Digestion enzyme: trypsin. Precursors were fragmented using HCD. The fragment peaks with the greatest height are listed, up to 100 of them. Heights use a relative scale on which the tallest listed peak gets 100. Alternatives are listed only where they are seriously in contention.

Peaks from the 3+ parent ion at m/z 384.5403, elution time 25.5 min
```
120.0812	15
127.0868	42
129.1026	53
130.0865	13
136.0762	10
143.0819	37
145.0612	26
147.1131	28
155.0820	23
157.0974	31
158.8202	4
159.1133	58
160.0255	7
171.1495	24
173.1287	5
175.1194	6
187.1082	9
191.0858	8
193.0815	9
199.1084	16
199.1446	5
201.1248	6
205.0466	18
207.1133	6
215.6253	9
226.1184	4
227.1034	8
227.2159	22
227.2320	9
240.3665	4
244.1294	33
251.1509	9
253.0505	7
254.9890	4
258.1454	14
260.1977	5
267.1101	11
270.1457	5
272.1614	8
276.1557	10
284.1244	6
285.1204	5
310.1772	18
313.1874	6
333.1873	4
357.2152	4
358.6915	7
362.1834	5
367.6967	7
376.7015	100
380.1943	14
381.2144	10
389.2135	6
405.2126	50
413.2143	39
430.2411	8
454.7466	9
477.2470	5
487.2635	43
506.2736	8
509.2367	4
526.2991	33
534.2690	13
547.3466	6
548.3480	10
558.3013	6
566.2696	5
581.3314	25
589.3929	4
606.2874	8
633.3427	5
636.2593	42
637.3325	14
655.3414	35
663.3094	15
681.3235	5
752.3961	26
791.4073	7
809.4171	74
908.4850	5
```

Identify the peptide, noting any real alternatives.
SGVVGPELHEK [near certain, 99%]

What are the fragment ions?
* 127.0868 = int(GP-CO)
* 129.1026 = y1-H2O
* 130.0865 = y1-NH3
* 145.0612 = b2
* 147.1131 = y1
* 155.0820 = int(GP)
* 157.0974 = int(GV)
* 171.1495 = int(VV-CO)
* 199.1084 = int(PE-CO)
* 199.1446 = int(VV)
* 207.1133 = y3++
* 226.1184 = b3-H2O
* 227.1034 = int(PE)
* 244.1294 = b3
* 251.1509 = int(LH)
* 258.1454 = y2-H2O
* 267.1101 = int(HE)
* 276.1557 = y2
* 284.1244 = int(GPE)
* 313.1874 = int(GVVG)
* 362.1834 = int(ELH-H2O)
* 367.6967 = y6-H2O++
* 376.7015 = y6++
* 380.1943 = int(ELH)
* 405.2126 = y7++
* 413.2143 = y3
* 454.7466 = y8++
* 477.2470 = int(PELH)
* 509.2367 = int(ELHE)
* 526.2991 = y4
* 606.2874 = int(PELHE)
* 637.3325 = y5-H2O
* 655.3414 = y5
* 752.3961 = y6
* 791.4073 = y7-H2O
* 809.4171 = y7
* 908.4850 = y8